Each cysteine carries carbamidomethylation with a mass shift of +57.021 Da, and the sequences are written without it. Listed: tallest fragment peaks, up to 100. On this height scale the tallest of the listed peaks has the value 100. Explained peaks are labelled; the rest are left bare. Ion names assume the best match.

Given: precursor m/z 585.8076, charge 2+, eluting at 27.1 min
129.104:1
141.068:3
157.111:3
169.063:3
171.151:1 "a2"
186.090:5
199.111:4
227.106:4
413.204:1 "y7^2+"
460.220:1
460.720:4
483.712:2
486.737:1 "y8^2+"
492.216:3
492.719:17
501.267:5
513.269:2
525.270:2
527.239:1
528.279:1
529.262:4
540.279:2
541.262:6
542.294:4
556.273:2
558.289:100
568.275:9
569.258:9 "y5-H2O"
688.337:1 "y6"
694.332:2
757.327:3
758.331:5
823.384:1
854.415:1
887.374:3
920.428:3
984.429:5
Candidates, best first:
- VVFHTDNNPK | 0.90
Molecular formula: C52H79N15O16 | Calculated monoisotopic mass: 1169.5829 Da | Explained intensity: 6% | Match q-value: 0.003 | From protein: Two-component system activity regulator YycH (yycH, A0AAW9K5I2) | Residues: 60-69 | Measured neutral mass: 1169.601 Da

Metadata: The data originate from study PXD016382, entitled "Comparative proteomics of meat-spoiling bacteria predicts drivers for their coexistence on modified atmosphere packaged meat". Conditions of this sample: material: bacterial cells; medium: meat simulation medium; time: exponential growth phase. The peptides result from digestion with trypsin. MS/MS on Q Exactive HF-X, fragmentation by HCD.